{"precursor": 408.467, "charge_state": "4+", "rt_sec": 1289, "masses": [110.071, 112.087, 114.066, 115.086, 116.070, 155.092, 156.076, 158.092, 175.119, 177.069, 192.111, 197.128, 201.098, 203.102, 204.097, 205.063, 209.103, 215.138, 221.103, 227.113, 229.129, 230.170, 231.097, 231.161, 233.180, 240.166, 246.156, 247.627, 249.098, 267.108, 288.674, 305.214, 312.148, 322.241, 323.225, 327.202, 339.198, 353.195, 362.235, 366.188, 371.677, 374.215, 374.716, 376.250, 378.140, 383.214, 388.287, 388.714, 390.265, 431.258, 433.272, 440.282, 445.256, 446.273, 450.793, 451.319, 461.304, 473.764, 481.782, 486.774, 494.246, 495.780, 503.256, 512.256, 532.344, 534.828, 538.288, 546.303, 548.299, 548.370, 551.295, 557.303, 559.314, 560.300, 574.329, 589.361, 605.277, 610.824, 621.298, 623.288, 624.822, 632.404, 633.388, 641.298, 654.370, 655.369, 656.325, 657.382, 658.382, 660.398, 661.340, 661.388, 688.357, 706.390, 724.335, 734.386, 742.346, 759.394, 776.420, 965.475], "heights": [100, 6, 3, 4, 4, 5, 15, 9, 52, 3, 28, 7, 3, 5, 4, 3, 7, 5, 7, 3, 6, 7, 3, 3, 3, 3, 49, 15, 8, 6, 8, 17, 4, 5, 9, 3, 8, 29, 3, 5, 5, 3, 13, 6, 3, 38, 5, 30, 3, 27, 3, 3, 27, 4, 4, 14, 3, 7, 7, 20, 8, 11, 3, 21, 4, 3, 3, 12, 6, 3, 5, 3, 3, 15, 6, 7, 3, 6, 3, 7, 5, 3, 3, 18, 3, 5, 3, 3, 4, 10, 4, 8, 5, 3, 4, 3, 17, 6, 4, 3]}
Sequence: (+304.21)-RDQ(+0.98)ALTEEHAR
Confidence in the match: 99%
Molecular formula: C61[13C]7H112N20[15N]2O24
Monoisotopic mass: 1629.8395 Da
Explained intensity: 66%
Organism: Homo sapiens
Neutral mass: 1629.839 Da
Fragment assignments: y1 at 175.119; y2 at 246.156; y3 at 383.214; y3 2+ at 192.111; y4 at 512.256; y5 at 641.298; y6 at 742.346; y6 2+ at 371.677; b1 2+ at 231.161; b2 2+ at 288.674; b3 2+ at 353.195; b4 at 776.420; b4 2+ at 388.714; b5 2+ at 445.256; b6 2+ at 495.780; b7 2+ at 560.300; b8 2+ at 624.822; y1-NH3 at 158.092; y2-NH3 at 229.129; y3-NH3 at 366.188; y4-H2O at 494.246; y4-H2O 2+ at 247.627; y5-H2O at 623.288; y5-H2O 2+ at 312.148; y6-H2O at 724.335; b2-NH3 at 559.314; b3-NH3 at 688.357; b4-NH3 at 759.394; b6-H2O 2+ at 486.774; b7-H2O 2+ at 551.295; internal-LT-H2O at 197.128; internal-TE-CO at 203.102; internal-HA at 209.103; internal-LT at 215.138; internal-TE at 231.097; internal-EH-H2O at 249.098; internal-EH at 267.108; Imm-H at 110.071; Imm-R-NH3 at 112.087; cleaved tag at 305.214

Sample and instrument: Species: Homo sapiens. Cleaved with trypsin. Acquisition: HCD on Orbitrap Exploris 480.